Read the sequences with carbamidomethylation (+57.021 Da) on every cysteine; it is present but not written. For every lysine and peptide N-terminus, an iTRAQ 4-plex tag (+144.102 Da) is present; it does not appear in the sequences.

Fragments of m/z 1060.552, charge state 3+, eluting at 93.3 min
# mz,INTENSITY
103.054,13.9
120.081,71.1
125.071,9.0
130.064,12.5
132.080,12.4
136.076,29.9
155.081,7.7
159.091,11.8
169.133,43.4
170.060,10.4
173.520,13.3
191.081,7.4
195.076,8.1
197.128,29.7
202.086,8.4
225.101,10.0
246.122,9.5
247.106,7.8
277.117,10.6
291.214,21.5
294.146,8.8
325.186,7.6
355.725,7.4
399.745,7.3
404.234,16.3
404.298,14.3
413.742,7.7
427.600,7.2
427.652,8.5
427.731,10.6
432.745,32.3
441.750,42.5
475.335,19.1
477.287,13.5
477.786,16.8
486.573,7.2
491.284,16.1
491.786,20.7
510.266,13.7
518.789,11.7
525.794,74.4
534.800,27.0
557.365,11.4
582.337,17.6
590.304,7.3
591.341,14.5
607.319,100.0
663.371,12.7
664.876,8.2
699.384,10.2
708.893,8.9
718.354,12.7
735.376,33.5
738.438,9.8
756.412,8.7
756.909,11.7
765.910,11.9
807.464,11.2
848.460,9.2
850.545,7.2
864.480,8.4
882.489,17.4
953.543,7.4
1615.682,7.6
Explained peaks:
- 120.081: imm(F)
- 136.076: imm(Y)
- 159.091: imm(W)
- 169.133: internal-PV-CO
- 197.128: internal-PV
- 325.186: internal-PVQ
- 404.234: b_5-H2O²⁺
- 432.745: b_6-H2O²⁺
- 441.750: b_6²⁺
- 491.284: b_7²⁺
- 510.266: y_4
- 525.794: b_8-H2O²⁺
- 534.800: b_8²⁺
- 557.365: b_3-H2O
- 582.337: b_9-H2O²⁺
- 591.341: b_9²⁺
- 607.319: y_5
- 664.876: b_10²⁺
- 699.384: b_11-H2O²⁺
- 718.354: y_6-NH3
- 735.376: y_6
- 738.438: b_4
- 756.412: b_12-H2O²⁺
- 756.909: b_12-H2O²⁺ M+1
- 807.464: b_5-H2O
- 848.460: y_7
- 864.480: b_6-H2O
- 882.489: b_6
Sequences that fit:
1. KASYSGVSLFSNPVQYWEIQPSTFR, probability 0.90
Modified residues: only the fixed ones
Chemical formula: C142[13C]6H219N35[15N]2O41
Explained intensity: 64%
Bond coverage: 10 of 24
Order taken from the database: K1-Y4, S5-G6, S11-E18, S22-R25

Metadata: The origin of the sample is Homo sapiens. Sample details: material: brain vessel tissue; groups in itraq mix: control and three intracranial aneurysm subgroups (pooled). Proteins were cut into peptides with trypsin. The spectra come from LTQ Orbitrap, and fragmentation was by HCD.